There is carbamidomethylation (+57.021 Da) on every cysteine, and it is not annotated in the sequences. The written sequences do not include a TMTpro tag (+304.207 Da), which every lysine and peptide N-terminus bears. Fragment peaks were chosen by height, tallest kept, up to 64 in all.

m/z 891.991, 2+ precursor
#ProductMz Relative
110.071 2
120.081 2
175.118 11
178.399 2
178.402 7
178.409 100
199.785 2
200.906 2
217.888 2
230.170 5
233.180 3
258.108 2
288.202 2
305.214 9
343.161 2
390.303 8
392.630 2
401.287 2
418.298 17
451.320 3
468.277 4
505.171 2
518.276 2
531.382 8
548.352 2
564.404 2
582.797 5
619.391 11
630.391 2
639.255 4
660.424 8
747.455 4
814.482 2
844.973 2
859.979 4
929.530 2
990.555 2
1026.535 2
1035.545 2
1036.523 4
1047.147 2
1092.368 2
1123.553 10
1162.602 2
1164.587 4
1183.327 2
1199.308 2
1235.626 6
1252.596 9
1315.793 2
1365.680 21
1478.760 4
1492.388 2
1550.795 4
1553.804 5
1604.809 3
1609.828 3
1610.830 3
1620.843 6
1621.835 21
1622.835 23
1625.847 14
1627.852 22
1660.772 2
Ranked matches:
* IIESCQEAFILR (prob. 99%)
Calculated monoisotopic mass: 1781.9670 Da
Organism: Homo sapiens
Order taken from the database: C5-Q6
Peak annotations:
120.081	imm. F
175.118	y1
288.202	y2
305.214	intact tag
390.303	a1
401.287	y3
418.298	b1
505.171	internal ESCQ
531.382	b2
548.352	y4
619.391	y5
660.424	b3
747.455	b4
1035.545	b6
1036.523	y8
1123.553	y9
1164.587	b7
1235.626	b8
1252.596	y10
1365.680	y11
1478.760	b10-NH3

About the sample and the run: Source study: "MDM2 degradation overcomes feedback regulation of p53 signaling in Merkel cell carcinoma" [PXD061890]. Species sampled: Homo sapiens. Proteins were digested with trypsin. Acquisition details: instrument Orbitrap Fusion Lumos, fragmentation HCD.